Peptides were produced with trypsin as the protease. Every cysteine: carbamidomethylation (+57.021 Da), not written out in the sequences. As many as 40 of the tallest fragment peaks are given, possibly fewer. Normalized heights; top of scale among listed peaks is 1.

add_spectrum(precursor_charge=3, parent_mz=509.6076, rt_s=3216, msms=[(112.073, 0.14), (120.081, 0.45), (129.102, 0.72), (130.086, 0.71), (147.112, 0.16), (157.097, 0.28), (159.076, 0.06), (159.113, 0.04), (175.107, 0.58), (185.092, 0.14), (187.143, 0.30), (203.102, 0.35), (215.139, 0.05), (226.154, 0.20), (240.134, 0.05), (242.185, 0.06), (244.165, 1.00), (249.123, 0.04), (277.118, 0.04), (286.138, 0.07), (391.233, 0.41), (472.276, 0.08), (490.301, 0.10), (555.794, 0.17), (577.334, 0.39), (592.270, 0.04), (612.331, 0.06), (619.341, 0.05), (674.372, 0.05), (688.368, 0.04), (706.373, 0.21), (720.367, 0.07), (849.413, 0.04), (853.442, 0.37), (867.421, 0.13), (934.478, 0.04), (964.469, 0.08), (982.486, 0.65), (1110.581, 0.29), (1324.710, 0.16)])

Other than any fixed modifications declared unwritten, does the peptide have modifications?
No modifications to list.

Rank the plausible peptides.
  TTTLKEFESVFPK - almost certain

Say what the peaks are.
{"y2": 244.165, "y1-H2O": 129.102, "y1-NH3": 130.086, "y8": 982.486, "a2": 175.107, "Imm-F": 120.081, "y3": 391.233, "y5": 577.334, "y7": 853.442, "b2": 203.102, "int. TL-CO": 187.143, "y9": 1110.581, "y6": 706.373, "y2-H2O": 226.154, "y9²⁺": 555.794, "y1": 147.112, "y11": 1324.710, "b2-H2O": 185.092, "y4": 490.301, "y8-H2O": 964.469, "int. TLKE": 472.276, "b3-H2O": 286.138, "int. LK": 242.185, "y10²⁺": 612.331, "int. TL": 215.139, "b6": 674.372, "y6-H2O": 688.368, "int. EF-CO": 249.123, "int. EF": 277.118}

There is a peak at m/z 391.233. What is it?
mz=391.233; ion=y3; description=the last 3 residues (FPK), charge 1+